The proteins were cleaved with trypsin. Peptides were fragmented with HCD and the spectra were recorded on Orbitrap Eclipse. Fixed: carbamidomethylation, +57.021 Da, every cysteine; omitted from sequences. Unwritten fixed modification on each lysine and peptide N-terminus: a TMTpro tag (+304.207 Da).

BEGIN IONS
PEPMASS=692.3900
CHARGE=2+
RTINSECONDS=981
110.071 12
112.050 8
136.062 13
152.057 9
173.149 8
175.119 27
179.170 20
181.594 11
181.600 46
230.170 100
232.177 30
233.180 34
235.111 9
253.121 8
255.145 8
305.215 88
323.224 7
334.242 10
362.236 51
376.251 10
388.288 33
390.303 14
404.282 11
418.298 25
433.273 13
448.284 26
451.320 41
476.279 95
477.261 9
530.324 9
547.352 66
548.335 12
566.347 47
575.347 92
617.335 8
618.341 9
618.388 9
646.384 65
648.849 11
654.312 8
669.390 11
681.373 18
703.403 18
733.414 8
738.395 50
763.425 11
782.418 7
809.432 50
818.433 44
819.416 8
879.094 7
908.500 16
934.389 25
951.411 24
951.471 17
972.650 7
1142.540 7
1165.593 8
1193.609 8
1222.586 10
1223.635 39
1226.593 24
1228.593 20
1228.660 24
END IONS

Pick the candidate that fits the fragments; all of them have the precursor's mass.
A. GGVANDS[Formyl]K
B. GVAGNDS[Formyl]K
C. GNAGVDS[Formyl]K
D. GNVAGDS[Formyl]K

Candidate D, GNVAGDS[Formyl]K. Matched b and y fragment ions: 6 for A, 6 for B, 8 for C and 12 for D.

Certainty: strong
Labelled peaks: 305.215 [tag ion], 334.242 [a1], 362.236 [b1], 448.284 [a2], 451.320 [y1], 476.279 [b2], 547.352 [a3], 548.335 [y2-H2O], 566.347 [y2], 575.347 [b3], 618.388 [a4], 646.384 [b4], 681.373 [y3], 703.403 [b5], 738.395 [y4], 809.432 [y5], 818.433 [b6], 908.500 [y6]